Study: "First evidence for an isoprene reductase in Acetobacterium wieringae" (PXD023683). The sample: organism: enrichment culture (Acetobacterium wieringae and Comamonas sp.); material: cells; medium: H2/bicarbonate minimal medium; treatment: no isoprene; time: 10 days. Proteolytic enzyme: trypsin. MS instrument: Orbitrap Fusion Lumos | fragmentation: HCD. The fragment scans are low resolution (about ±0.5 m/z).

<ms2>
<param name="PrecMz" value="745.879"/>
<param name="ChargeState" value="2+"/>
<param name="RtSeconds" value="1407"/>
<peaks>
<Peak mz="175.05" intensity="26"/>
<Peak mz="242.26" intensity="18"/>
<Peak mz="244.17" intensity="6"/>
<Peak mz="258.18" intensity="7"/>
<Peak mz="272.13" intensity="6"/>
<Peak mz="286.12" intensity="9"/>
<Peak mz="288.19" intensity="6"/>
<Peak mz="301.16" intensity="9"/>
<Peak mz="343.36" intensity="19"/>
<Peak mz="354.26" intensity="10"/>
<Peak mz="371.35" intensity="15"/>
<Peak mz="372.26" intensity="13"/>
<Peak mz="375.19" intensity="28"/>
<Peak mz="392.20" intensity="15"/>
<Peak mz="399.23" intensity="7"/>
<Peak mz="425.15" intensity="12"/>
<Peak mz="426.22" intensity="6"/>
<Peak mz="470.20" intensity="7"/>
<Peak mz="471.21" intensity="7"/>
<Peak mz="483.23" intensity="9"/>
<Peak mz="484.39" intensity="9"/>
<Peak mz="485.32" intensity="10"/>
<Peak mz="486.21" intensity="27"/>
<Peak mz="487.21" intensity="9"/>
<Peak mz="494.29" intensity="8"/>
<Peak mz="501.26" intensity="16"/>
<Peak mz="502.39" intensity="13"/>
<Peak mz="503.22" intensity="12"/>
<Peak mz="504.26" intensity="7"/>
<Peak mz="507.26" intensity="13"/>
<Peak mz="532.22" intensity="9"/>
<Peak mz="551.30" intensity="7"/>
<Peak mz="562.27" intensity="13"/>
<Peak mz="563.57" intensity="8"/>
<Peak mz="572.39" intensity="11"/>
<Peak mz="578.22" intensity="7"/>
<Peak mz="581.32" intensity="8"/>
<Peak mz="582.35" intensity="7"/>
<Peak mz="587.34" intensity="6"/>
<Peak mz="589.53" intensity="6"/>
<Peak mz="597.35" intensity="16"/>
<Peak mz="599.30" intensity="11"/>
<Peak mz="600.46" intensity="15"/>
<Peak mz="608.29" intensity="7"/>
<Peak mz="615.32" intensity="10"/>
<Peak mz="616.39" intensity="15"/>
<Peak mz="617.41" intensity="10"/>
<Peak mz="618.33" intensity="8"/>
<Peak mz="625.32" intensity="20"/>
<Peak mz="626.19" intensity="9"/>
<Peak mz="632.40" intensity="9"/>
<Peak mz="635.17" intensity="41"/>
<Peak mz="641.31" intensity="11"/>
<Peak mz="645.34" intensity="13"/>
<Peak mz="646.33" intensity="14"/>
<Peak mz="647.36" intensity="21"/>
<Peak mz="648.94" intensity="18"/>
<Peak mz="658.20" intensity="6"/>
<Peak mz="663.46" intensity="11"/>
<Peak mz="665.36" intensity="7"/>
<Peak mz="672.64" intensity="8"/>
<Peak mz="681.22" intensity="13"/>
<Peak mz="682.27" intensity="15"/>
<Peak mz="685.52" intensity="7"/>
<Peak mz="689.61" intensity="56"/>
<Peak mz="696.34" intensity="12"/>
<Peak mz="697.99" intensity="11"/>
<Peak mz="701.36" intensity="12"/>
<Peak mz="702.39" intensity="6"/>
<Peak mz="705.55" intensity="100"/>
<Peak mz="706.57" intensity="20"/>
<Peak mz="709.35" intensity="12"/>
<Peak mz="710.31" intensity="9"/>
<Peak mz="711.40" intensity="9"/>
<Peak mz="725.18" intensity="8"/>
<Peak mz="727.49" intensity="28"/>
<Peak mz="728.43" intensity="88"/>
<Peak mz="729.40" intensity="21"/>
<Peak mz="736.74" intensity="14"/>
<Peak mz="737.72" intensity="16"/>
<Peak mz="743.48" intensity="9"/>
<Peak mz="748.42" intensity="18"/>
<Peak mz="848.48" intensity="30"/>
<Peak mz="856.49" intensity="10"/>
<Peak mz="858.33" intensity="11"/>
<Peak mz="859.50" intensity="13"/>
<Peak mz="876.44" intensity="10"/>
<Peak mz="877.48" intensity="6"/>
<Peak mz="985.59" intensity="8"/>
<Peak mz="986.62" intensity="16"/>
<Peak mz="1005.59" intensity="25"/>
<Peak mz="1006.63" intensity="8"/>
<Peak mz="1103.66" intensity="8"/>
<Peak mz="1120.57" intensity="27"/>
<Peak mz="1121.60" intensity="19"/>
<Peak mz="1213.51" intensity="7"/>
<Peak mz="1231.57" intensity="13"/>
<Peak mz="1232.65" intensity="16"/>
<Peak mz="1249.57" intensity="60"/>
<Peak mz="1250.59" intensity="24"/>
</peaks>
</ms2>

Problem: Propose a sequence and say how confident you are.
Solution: LKEDEQIKDNMK
ID confidence: 99%

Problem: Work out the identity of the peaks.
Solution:
ion	m/z
b2+	242.26
a3+	343.36
b3-NH3+	354.26
b3+	371.35
y3-NH3+ or y6++	375.19
y3+	392.20
b4+	486.21
b4+ iso1	487.21
y4+	507.26
a5+	587.34
b5-H2O+	597.35
b5+	615.32
y10++	625.32
y5+	635.17
y11++	689.61
b6+	743.48
y6+	748.42
b7+	856.49
y7+	876.44
y7+ iso1	877.48
y8+	1005.59
y8+ iso1	1006.63
y9-NH3+	1103.66
y9+	1120.57
y9+ iso1	1121.60
b10+	1213.51
y10+	1249.57
y10+ iso1	1250.59

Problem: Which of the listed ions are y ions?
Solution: y3, y4, y5, y6, y7, y8, y9, y10 and y11.